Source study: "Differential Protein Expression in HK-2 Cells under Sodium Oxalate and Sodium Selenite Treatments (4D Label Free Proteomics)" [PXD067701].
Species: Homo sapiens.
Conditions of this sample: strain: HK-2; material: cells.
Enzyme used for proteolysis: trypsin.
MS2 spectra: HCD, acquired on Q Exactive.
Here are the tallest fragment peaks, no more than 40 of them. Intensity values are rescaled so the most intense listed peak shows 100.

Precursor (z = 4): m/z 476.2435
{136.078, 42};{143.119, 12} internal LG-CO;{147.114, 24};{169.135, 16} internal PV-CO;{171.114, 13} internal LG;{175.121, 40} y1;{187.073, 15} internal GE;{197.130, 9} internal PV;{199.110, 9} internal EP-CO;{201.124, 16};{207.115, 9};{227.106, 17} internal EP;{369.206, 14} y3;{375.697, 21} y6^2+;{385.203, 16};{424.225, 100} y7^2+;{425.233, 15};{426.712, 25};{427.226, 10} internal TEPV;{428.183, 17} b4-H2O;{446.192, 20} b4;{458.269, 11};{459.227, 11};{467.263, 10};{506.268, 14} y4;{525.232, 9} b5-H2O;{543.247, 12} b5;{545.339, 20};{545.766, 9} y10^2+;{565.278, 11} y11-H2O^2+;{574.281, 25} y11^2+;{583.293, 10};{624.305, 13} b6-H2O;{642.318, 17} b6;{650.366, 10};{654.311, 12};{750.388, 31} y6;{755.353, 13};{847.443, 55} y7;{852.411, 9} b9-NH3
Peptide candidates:
1. QSTEPVLGGGEPPFHGHR: high, 99%
Mods: none
Mass error: +14.1 ppm
Intensity explained: 68%
Cleavages seen: 10 of 17
Protein's organism: Homo sapiens
Precursor neutral mass: 1900.945 Da
Peptide ends: one end was not made by the enzyme
Residues whose order the peaks leave open: Q1-E4, G9-E11, P13-F14, G16-H17